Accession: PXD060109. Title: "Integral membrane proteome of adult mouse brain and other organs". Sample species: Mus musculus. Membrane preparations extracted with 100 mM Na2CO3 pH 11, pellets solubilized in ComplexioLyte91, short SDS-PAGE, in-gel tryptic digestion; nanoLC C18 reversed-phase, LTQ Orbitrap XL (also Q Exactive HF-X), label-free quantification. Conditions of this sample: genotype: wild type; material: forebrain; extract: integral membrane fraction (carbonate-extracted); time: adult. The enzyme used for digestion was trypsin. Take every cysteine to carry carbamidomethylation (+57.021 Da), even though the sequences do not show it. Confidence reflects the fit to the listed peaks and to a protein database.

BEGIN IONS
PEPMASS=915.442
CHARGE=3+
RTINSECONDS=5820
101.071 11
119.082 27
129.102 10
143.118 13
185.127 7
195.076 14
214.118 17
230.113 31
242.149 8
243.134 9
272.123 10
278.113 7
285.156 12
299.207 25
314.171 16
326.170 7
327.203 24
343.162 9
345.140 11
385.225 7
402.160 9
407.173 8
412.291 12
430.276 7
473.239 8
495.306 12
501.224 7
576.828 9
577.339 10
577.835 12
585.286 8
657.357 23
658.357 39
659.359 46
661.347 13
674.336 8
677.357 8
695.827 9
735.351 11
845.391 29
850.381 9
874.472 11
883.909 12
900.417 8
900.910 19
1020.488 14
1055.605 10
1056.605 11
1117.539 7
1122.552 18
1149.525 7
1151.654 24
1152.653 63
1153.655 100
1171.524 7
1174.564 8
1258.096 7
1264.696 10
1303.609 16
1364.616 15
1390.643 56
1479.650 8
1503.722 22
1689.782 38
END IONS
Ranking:
  TQDGVALEIQPLN[Deamidated]SQEGLDSEDKEK (highly likely)
Calculated mass: 2743.3036 Da
Share of listed intensity explained: 29%
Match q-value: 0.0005
Species: Mus musculus
Measured neutral mass: 2743.304 Da
What each peak is: 101.07 (Imm-Q); 129.10 (y1-H2O); 230.11 (b2); 272.12 (internal DGV); 314.17 (internal ALE); 326.17 (internal PLN[Deamidated]); 343.16 (internal DGVA); 345.14 (b3); 402.16 (b4); 501.22 (b5); 735.35 (y6); 845.39 (y15^2+); 850.38 (y7); 900.42 (y16-H2O^2+); 900.91 (y16-NH3^2+); 1020.49 (y9); 1122.55 (y20^2+); 1149.53 (y10); 1258.10 (y23^2+); 1364.62 (y12); 1479.65 (y13); 1689.78 (y15)